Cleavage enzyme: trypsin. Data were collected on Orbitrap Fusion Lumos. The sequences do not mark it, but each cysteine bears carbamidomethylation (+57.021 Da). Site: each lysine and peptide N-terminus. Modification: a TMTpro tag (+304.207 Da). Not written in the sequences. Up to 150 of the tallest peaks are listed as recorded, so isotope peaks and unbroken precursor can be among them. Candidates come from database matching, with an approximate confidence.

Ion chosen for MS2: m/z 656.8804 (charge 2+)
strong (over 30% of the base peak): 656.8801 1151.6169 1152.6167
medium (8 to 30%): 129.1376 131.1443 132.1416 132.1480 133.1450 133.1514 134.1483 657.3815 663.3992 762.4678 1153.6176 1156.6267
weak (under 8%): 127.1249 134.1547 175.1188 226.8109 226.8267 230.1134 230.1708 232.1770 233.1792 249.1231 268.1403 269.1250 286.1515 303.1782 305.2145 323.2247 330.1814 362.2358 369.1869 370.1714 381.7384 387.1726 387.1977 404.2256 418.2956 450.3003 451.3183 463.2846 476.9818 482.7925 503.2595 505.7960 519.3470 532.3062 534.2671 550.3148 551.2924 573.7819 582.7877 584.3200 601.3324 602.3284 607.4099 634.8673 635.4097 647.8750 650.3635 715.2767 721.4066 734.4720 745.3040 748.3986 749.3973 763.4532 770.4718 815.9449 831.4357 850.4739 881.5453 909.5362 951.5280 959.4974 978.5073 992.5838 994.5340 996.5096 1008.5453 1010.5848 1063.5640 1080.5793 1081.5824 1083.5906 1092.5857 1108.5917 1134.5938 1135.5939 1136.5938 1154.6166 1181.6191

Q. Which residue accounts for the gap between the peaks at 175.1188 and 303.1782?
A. The gap equals 128.0594 and corresponds to glutamine (Q), which has a residue mass of 128.0586.

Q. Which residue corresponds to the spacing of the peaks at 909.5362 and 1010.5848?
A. Observed difference: 101.0486. Matching residue: threonine (T). Residue mass: 101.0477.

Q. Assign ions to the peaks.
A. 127.1249 tag reporter | 129.1376 tag reporter | 131.1443 tag reporter | 132.1416 tag reporter | 132.1480 tag reporter | 133.1450 tag reporter | 133.1514 tag reporter | 134.1483 tag reporter | 134.1547 tag reporter | 175.1188 y_1 | 286.1515 y_2-NH3 | 303.1782 y_2 | 305.2145 tag ion | 362.2358 b_1 | 387.1977 y_3-NH3 | 404.2256 y_3 | 463.2846 b_2 | 532.3062 b_3-H2O | 534.2671 y_4-NH3 | 550.3148 b_3 | 551.2924 y_4 | 647.8750 precursor-H2O^2 | 650.3635 y_5 | 656.8801 precursor^2 | 657.3815 precursor^2 M+1 | 663.3992 b_4 | 734.4720 a_5 | 762.4678 b_5 | 763.4532 y_6 | 850.4739 y_7 | 881.5453 a_6 | 909.5362 b_6 | 951.5280 y_8 | 992.5838 b_7-H2O | 1010.5848 b_7

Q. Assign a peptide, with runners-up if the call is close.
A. GTSLVFTQR, probability 99%

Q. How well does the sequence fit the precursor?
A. The theoretical m/z is 656.8808, which gives an error of -0.7 ppm.